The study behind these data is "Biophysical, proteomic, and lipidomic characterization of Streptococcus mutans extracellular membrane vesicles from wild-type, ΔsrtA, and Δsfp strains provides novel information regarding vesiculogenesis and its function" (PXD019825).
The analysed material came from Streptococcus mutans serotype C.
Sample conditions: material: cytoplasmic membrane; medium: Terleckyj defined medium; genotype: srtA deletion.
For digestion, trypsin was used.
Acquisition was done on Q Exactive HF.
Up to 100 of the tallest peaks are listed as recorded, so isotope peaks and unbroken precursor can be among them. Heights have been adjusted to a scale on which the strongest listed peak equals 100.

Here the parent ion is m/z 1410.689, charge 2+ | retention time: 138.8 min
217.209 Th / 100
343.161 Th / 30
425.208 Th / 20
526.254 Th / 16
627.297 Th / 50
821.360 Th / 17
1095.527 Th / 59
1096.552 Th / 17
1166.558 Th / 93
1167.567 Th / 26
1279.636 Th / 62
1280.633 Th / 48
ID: DINLSDYFFQNAIIAGGPASVTTYDK (prob. 90%)
PTMs: none | Molecular formula: C128H190N30O42 | Matched intensity: 78% | Backbone bonds with an ion: 8 of 25 | From protein: Zinc-dependent alcohol dehydrogenase family protein (IGS65_009140, A0AAX1K303)
Assigned peaks:
ion	m/z
b(3)	343.161
y(3)	425.208
y(4)	526.254
y(5)	627.297
b(7)	821.360
y(11)	1095.527
y(12)	1166.558
y(12)+i	1167.567
y(13)	1279.636
y(13)+i	1280.633